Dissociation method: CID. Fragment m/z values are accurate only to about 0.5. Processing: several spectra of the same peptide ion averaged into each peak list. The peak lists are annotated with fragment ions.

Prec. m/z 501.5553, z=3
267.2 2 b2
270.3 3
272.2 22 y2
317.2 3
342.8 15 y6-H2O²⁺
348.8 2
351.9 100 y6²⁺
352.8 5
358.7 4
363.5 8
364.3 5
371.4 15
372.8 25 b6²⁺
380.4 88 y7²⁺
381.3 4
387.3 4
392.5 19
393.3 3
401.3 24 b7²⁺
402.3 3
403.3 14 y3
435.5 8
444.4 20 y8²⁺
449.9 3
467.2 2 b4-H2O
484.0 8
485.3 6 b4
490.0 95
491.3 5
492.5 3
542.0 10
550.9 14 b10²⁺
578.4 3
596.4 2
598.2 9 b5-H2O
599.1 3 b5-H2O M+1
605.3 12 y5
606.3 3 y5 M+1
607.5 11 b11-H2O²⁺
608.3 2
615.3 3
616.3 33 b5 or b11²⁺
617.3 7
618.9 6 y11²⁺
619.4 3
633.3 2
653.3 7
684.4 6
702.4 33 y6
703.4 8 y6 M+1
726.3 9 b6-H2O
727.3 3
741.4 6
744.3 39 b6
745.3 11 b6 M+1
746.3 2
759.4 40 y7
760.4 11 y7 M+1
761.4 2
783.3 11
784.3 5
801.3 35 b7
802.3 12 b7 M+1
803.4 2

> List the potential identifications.
EHFAMQGPDSMPR - confident